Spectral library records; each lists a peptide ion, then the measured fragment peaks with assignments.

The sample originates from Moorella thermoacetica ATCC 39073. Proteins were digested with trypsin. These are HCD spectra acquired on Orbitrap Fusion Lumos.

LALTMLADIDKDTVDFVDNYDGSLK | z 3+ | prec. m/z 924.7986
mz: 120.0811, int: 46 (imm(F))
mz: 129.1026, int: 35 (y1-H2O)
mz: 136.0759, int: 41 (imm(Y))
mz: 147.1135, int: 23 (y1)
mz: 157.1339, int: 59 (a2)
mz: 175.1195, int: 42
mz: 178.2358, int: 48
mz: 178.2557, int: 80
mz: 183.1503, int: 15
mz: 185.1287, int: 79 (b2)
mz: 197.1297, int: 17 (internal LT-H2O)
mz: 201.1235, int: 29 (internal TV)
mz: 211.1462, int: 18
mz: 213.0880, int: 16
mz: 215.1382, int: 26 (internal LT)
mz: 226.1198, int: 16
mz: 229.1200, int: 18 (internal DI)
mz: 233.0963, int: 22 (internal TM)
mz: 235.1093, int: 16
mz: 244.1311, int: 18 (internal DK)
mz: 245.1329, int: 19 (internal ML)
mz: 268.1664, int: 27 (internal ALT-H2O)
mz: 286.1786, int: 20 (internal ALT)
mz: 298.2148, int: 19 (b3)
mz: 300.1545, int: 34 (internal LAD)
mz: 328.1737, int: 17
mz: 346.1816, int: 21 (internal LTM)
mz: 381.2518, int: 27 (b4-H2O)
mz: 399.2100, int: 16
mz: 399.2653, int: 18 (b4)
mz: 404.2515, int: 63 (y4)
mz: 417.2193, int: 20 (internal ALTM)
mz: 512.2955, int: 29 (b5-H2O)
mz: 519.2776, int: 31 (y5)
mz: 530.3036, int: 32 (b5)
mz: 608.3003, int: 19
mz: 682.3501, int: 24 (y6)
mz: 707.3728, int: 17
mz: 787.3957, int: 20
mz: 793.4095, int: 17
mz: 796.3829, int: 49 (y7)
mz: 811.4230, int: 21 (b8-H2O)
mz: 902.4427, int: 20
mz: 907.4816, int: 20
mz: 911.4091, int: 100 (y8)
mz: 915.9365, int: 18 (y16++)
mz: 973.4427, int: 25
mz: 1010.4756, int: 58 (y9)
mz: 1021.5065, int: 17
mz: 1065.5321, int: 19
mz: 1086.5419, int: 16
mz: 1094.5597, int: 22
mz: 1104.5940, int: 17
mz: 1139.4965, int: 45
mz: 1140.5310, int: 16 (y10-NH3)
mz: 1144.6132, int: 17
mz: 1157.5560, int: 49 (y10)
mz: 1160.6077, int: 17
mz: 1233.6642, int: 17
mz: 1249.6384, int: 19
mz: 1272.5748, int: 66 (y11)
mz: 1371.6593, int: 17 (y12)
mz: 1472.7141, int: 20 (y13)
mz: 1587.7570, int: 18 (y14)
Confidence: secure

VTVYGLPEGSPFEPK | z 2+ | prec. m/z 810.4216
mz: 110.0716, int: 24
mz: 120.0810, int: 8 (imm(F))
mz: 129.1024, int: 19 (y1-H2O)
mz: 136.0759, int: 19 (imm(Y))
mz: 143.1185, int: 10 (internal GL-CO)
mz: 147.1128, int: 9 (y1)
mz: 171.1129, int: 7 (internal GL)
mz: 173.1282, int: 13 (a2)
mz: 175.1195, int: 23
mz: 178.2397, int: 21
mz: 178.2596, int: 10
mz: 183.1130, int: 31 (b2-H2O)
mz: 185.1650, int: 20
mz: 201.1233, int: 39 (b2)
mz: 213.1600, int: 12
mz: 227.1024, int: 7 (internal PE)
mz: 228.1344, int: 13
mz: 229.1166, int: 12
mz: 244.1655, int: 13 (y2)
mz: 263.1408, int: 6 (internal VY)
mz: 270.1797, int: 13
mz: 272.1719, int: 7
mz: 282.1810, int: 23 (b3-H2O)
mz: 320.1627, int: 11 (internal VYG)
mz: 341.1460, int: 11
mz: 346.1795, int: 6
mz: 353.2188, int: 7
mz: 355.1984, int: 7 (y3-H2O)
mz: 358.1706, int: 6
mz: 371.1560, int: 7 (internal PEGS)
mz: 374.1682, int: 12 (internal PFE)
mz: 403.1992, int: 15
mz: 477.2264, int: 6
mz: 480.2562, int: 6
mz: 494.2419, int: 11 (y9++)
mz: 516.2841, int: 12
mz: 617.3291, int: 33 (y5)
mz: 671.3214, int: 6
mz: 697.3431, int: 8
mz: 726.3024, int: 10
mz: 744.3148, int: 24
mz: 761.3908, int: 12
mz: 806.8885, int: 8
mz: 865.4352, int: 10
mz: 890.4273, int: 6 (y8)
mz: 907.4183, int: 7
mz: 907.9166, int: 9
mz: 948.4282, int: 8
mz: 969.4600, int: 7 (y9-H2O)
mz: 972.9277, int: 7
mz: 973.4257, int: 11
mz: 987.4795, int: 100 (y9)
mz: 993.4797, int: 8
mz: 1029.9927, int: 14
mz: 1030.4819, int: 7
mz: 1079.5157, int: 7
mz: 1100.5619, int: 8 (b11)
mz: 1157.5837, int: 21 (y11)
mz: 1165.5503, int: 6
mz: 1292.6366, int: 8
mz: 1320.6371, int: 14 (y12)
mz: 1333.6605, int: 10
mz: 1334.6451, int: 13
mz: 1391.7020, int: 8
Confidence: secure

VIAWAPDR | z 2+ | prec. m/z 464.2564
mz: 132.0810, int: 1
mz: 157.1335, int: 1 (internal IA-CO)
mz: 159.0919, int: 4 (imm(W))
mz: 175.1192, int: 14 (y1)
mz: 178.2476, int: 3
mz: 185.1269, int: 1 (internal IA)
mz: 185.1649, int: 52 (a2)
mz: 187.0869, int: 2
mz: 213.0847, int: 1
mz: 213.1598, int: 21 (b2)
mz: 230.1308, int: 4 (internal AW-CO)
mz: 258.1237, int: 6 (internal AW)
mz: 273.1193, int: 1 (y2-NH3)
mz: 284.1970, int: 5 (b3)
mz: 314.1484, int: 2 (y5-NH3++)
mz: 322.6611, int: 1 (y5++)
mz: 327.1662, int: 1
mz: 329.1615, int: 2 (internal AWA)
mz: 370.1724, int: 12 (y3-NH3)
mz: 387.1989, int: 13 (y3)
mz: 441.2097, int: 4 (y4-NH3)
mz: 458.2360, int: 25 (y4)
mz: 569.3425, int: 1
mz: 644.3154, int: 30 (y5)
mz: 715.3527, int: 100 (y6)
mz: 828.4382, int: 7 (y7)
Confidence: secure

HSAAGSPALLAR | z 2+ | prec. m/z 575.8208
mz: 110.0716, int: 100 (imm(H))
mz: 112.6171, int: 3
mz: 129.1025, int: 7
mz: 130.0869, int: 4
mz: 136.0760, int: 3
mz: 147.1131, int: 6
mz: 152.0822, int: 6
mz: 157.1338, int: 4 (internal AL-CO)
mz: 158.0928, int: 7 (y1-NH3)
mz: 159.0776, int: 3 (internal SA)
mz: 175.1191, int: 36 (y1)
mz: 178.2527, int: 10
mz: 179.0933, int: 6
mz: 180.0764, int: 6
mz: 185.1293, int: 3 (internal AL)
mz: 185.1653, int: 3
mz: 189.0696, int: 5
mz: 195.0880, int: 4
mz: 197.1036, int: 13 (a2)
mz: 201.1241, int: 5
mz: 207.0885, int: 6 (b2-H2O)
mz: 208.0720, int: 2
mz: 225.0985, int: 58 (b2)
mz: 225.1207, int: 2
mz: 229.1218, int: 3
mz: 234.1451, int: 3
mz: 246.1564, int: 3 (y2)
mz: 248.1141, int: 14
mz: 250.1306, int: 3
mz: 257.1608, int: 9
mz: 260.1155, int: 6
mz: 262.1519, int: 3
mz: 263.1077, int: 3
mz: 278.1252, int: 4 (b3-H2O)
mz: 282.1820, int: 5 (internal PAL)
mz: 296.1350, int: 10 (b3)
mz: 302.1538, int: 12
mz: 316.1641, int: 2
mz: 347.1765, int: 3
mz: 359.2398, int: 4 (y3)
mz: 367.1741, int: 7 (b4)
mz: 373.2292, int: 4
mz: 381.2253, int: 4
mz: 401.2244, int: 4
mz: 409.2230, int: 4
mz: 460.2901, int: 5
mz: 493.2159, int: 3 (b6-H2O)
mz: 543.7955, int: 2
mz: 551.8112, int: 3
mz: 557.3212, int: 6
mz: 558.3105, int: 13
mz: 559.3039, int: 3
mz: 566.8154, int: 42 (prec-H2O++)
mz: 623.3866, int: 4 (y6-NH3)
mz: 640.4149, int: 19 (y6)
mz: 727.4512, int: 6 (y7)
mz: 743.4051, int: 42
mz: 784.4692, int: 29 (y8)
mz: 855.5035, int: 41 (y9)
mz: 926.5421, int: 80 (y10)
mz: 967.4972, int: 3
mz: 995.5681, int: 6 (y11-H2O)
mz: 1013.5742, int: 93 (y11)
mz: 1023.5593, int: 24
Confidence: secure